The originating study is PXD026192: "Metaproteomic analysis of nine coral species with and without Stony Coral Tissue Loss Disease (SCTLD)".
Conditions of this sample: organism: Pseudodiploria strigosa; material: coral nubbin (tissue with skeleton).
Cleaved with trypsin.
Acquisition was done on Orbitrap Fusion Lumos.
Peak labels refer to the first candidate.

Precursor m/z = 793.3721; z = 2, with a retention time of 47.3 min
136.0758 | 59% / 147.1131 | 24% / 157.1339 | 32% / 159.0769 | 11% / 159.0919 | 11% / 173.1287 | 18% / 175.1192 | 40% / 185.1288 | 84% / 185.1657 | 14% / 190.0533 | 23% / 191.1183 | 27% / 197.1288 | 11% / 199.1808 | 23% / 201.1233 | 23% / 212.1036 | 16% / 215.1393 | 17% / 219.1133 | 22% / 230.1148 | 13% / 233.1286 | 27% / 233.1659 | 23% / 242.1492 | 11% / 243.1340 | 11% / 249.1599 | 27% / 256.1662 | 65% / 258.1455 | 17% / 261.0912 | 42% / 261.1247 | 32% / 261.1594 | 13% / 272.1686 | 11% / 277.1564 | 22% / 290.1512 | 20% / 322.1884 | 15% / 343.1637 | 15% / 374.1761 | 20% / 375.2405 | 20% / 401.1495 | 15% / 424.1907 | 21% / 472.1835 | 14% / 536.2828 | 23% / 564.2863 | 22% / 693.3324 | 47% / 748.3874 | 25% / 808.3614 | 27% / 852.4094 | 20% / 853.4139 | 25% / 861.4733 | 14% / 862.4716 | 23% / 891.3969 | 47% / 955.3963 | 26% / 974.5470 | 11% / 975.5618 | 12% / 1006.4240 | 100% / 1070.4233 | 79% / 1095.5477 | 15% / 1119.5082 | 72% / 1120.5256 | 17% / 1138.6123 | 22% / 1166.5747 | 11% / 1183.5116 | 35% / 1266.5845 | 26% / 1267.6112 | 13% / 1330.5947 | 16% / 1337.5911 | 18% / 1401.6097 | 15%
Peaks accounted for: a2 = 157.1339, y1 = 175.1192, b2 = 185.1288, b3 = 256.1662, AAF internal = 290.1512, y2 = 322.1884, y4 = 564.2863, y5 = 693.3324, y6 = 808.3614, y7-CH4SO = 891.3969, y7 = 955.3963, y8-CH4SO = 1006.4240, y8 = 1070.4233, y9-CH4SO = 1119.5082, y9 = 1183.5116, y10-CH4SO = 1266.5845, y11 = 1401.6097
Best match: LAAFLDM(ox)DENQFR (99%)
Chemical formula: C69H104N18O23S
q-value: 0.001
Measured neutral mass: 1584.730 Da